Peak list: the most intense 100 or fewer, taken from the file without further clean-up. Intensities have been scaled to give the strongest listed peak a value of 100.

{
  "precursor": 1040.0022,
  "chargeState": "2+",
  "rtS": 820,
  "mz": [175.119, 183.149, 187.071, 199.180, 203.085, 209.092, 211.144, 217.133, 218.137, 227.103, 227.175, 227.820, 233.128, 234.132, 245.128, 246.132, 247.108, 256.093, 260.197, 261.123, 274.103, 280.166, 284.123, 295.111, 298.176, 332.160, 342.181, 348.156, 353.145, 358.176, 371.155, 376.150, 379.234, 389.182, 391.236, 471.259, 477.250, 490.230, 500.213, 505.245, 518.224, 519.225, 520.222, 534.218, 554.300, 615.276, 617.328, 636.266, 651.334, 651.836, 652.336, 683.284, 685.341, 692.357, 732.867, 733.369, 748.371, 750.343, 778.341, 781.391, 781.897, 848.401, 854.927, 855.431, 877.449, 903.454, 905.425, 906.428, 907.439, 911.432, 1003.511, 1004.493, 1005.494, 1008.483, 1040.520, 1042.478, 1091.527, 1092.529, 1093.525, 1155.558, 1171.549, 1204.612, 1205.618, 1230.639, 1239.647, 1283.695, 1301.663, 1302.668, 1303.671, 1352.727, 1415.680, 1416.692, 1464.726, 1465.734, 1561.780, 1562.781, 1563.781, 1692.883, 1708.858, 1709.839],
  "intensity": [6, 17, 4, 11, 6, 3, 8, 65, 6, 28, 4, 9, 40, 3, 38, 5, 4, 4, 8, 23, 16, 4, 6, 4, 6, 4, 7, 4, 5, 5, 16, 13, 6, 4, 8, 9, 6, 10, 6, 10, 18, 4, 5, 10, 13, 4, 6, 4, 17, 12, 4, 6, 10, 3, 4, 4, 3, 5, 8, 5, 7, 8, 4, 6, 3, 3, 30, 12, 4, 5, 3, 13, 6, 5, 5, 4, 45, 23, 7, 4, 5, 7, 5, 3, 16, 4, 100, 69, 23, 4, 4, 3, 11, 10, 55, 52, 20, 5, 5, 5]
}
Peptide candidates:
  SGEPFPYPISVGYMYMLK: 99%
Molecular formula: C99H143N19O26S2
Calculated mass: 2077.9893 Da
Error: +0.3 ppm
Intensity explained: 84%
Bond coverage: 14 of 17
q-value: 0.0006
Precursor neutral mass: 2077.990 Da
Order not shown by the fragments: S1-E3, L17-K18
Marked peaks: 183.149: int. PI-CO, 187.071: int. GE, 209.092: int. EP-H2O, 211.144: int. PI, 217.133: int. PF-CO, 218.137: int. PF-CO 13C, 227.103: int. EP, 233.128: int. PY-CO, 234.132: int. PY-CO 13C, 245.128: int. PF, 246.132: int. PF 13C, 256.093: b3-H2O, 260.197: y2, 261.123: int. PY, 274.103: b3, 280.166: int. PIS-H2O, 284.123: int. GEP, 295.111: int. YM, 298.176: int. PIS, 342.181: int. PFP, 353.145: b4-H2O, 358.176: int. PYP, 371.155: b4, 391.236: y3, 471.259: int. PYPI, 490.230: a5, 500.213: b5-H2O, 505.245: int. PFPY, 518.224: b5, 519.225: b5 13C, 554.300: y4, 615.276: b6, 617.328: int. PISVGY, 651.334: y11 2+, 651.836: y11 2+ 13C, 652.336: y11 2+ 13C2, 685.341: y5, 732.867: y12 2+, 733.369: y12 2+ 13C, 750.343: a7, 778.341: b7, 781.391: y13 2+, 781.897: y13 2+ 13C, 848.401: y6, 854.927: y14 2+, 855.431: y14 2+ 13C, 903.454: y15 2+, 905.425: y7, 906.428: y7 13C, 907.439: y7 13C2, 1004.493: y8, 1005.494: y8 13C, 1091.527: y9, 1092.529: y9 13C, 1093.525: y9 13C2, 1204.612: y10, 1205.618: y10 13C, 1301.663: y11, 1302.668: y11 13C, 1303.671: y11 13C2, 1464.726: y12, 1465.734: y12 13C, 1561.780: y13, 1562.781: y13 13C, 1563.781: y13 13C2, 1708.858: y14

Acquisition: Recorded for this sample: material: bacterial colonies isolated from retail chicken meat; medium: selective agar, microaerobic, 37 °C; extract: whole-cell lysate, in-gel trypsin digest. Digest: trypsin. The peptides were measured on Orbitrap Exploris 240.